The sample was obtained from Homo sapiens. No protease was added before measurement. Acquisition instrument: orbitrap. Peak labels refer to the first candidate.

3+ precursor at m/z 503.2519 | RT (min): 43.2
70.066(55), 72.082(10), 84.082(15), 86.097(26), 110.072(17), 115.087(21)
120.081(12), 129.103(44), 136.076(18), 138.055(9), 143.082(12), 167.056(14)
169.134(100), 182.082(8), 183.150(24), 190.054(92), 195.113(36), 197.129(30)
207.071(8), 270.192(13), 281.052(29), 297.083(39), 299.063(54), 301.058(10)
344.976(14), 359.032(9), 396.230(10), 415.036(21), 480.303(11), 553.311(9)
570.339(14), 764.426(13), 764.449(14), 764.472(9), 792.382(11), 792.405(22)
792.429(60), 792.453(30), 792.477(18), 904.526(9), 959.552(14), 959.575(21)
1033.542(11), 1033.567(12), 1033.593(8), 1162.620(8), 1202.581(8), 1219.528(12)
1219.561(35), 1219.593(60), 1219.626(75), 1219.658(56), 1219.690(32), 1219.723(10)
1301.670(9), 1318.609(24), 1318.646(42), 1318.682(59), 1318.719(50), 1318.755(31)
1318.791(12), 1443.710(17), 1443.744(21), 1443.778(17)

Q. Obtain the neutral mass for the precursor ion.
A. It comes to 1506.734 Da, via (m/z − 1.00728) × 3.

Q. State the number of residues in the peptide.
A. Number of residues: 12.

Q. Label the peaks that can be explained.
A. V immonium = 72.08, K-NH3 immonium = 84.08, L/I immonium = 86.10, b1 = 190.05, y7 = 904.53, y8 = 1033.57, y9 = 1162.62, y10-NH3 = 1202.58, b10 = 1219.59, y10 = 1219.63, y11-NH3 = 1301.67, y11 = 1318.68

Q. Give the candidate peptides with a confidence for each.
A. (ac)-M(ox)VGEEKMSLRNR
Conf.: probable
Close rivals: (ac)-MVGEEKM(ox)SLRNR - unlikely
Too few site-determining ions to place the modification firmly.

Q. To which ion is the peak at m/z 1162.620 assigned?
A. m/z 1162.620 = y9; the last 9 residues (EEKMSLRNR), charge 1+.

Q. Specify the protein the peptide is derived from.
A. Sterol O-acyltransferase 1 (SOAT1, P35610), residues 1 to 12.

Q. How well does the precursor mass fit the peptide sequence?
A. With a calculated m/z of 503.2500, the error comes to +3.7 ppm.

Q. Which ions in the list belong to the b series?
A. b1 and b10.